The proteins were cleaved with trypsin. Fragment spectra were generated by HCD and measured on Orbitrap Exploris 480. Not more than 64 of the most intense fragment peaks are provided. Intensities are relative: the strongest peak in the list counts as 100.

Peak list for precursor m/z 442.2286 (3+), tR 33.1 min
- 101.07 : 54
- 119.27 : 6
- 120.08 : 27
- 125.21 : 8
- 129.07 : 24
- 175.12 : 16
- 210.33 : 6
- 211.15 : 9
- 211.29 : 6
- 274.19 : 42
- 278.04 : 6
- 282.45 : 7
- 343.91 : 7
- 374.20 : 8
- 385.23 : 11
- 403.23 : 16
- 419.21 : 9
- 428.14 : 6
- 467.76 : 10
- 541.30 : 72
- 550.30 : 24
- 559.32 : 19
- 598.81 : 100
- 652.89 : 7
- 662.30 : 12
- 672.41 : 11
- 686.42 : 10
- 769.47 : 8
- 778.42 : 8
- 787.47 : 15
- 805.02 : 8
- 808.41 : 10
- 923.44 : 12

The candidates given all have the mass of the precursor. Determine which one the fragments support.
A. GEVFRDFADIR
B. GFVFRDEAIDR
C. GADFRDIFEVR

Pick C, GADFRDIFEVR.

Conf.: almost certain
Explained peaks:
ion	m/z
a2	101.07
immonium F	120.08
b2	129.07
y1	175.12
y2	274.19
y3	403.23
int. DFR	419.21
y7^2	467.76
y8^2	541.30
y4	550.30
y9^2	598.81
b6	662.30
y6	778.42